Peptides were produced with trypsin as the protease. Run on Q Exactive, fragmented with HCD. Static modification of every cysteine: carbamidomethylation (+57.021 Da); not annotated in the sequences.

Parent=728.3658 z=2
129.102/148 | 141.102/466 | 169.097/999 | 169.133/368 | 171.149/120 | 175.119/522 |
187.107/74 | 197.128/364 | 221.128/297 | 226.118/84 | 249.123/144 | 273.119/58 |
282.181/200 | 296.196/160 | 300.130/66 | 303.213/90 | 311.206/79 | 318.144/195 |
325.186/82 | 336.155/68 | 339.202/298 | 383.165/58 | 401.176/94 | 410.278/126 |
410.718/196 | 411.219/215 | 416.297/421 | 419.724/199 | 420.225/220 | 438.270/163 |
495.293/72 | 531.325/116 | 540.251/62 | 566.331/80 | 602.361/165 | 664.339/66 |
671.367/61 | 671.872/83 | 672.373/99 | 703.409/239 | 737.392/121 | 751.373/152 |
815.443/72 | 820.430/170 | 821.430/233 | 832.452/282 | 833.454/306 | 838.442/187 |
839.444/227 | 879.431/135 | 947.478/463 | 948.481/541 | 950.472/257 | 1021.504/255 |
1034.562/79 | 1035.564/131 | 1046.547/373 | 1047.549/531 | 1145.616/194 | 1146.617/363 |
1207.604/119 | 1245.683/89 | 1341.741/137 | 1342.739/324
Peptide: TFSVAAQSFVNER
Confidence: very strong
Not ruled out: -
Mods: none
Elemental formula: C64H98N18O21
Theoretical neutral mass: 1454.7154 Da
Precursor error: +1.1 ppm
Intensity explained: 17%
Precursor neutral mass: 1454.717 Da
Residues whose order the peaks leave open: T1-F2, F9-E12
Annotated peaks: 175.119 is y1 | 221.128 is a2 | 249.123 is b2 | 318.144 is b3-H2O | 336.155 is b3 | 401.176 is y3-NH3 | 664.339 is y5 | 751.373 is y6 | 879.431 is y7 | 950.472 is y8 | 1021.504 is y9 | 1207.604 is y11